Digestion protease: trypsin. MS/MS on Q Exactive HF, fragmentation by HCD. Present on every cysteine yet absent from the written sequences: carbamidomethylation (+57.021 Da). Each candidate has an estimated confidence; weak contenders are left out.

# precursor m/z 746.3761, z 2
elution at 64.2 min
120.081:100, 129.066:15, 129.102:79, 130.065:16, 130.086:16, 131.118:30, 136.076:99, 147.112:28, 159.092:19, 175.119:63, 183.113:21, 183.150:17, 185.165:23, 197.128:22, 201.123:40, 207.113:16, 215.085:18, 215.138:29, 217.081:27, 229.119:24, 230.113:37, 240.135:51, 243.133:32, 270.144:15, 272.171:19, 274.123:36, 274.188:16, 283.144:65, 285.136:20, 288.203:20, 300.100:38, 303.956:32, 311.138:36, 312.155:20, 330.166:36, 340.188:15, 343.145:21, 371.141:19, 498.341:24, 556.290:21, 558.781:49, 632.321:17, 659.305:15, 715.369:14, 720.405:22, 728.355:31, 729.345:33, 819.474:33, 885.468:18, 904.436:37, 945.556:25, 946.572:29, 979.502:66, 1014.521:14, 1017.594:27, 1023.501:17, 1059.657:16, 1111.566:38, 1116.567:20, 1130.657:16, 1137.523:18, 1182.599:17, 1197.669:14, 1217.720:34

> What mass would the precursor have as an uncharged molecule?
1490.738 Da, obtained as 2 × (m/z − 1.00728).

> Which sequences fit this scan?
1. DLFHCVSFTLPR, probability 0.99

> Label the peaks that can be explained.
y(1) = 175.119; y(2) = 272.171; y(6) = 720.405; y(7) = 819.474; y(8) = 979.502; y(9) = 1116.567; y(9)++ = 558.781; y(10)++ = 632.321; b(2) = 229.119; a(2) = 201.123; imm F = 120.081

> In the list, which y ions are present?
y1, y2, y6, y7, y8, y9 and y10.

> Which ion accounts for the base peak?
At m/z 120.081 the ion is imm F, which denotes the immonium ion of phenylalanine.

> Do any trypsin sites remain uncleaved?
Missed sites: 0.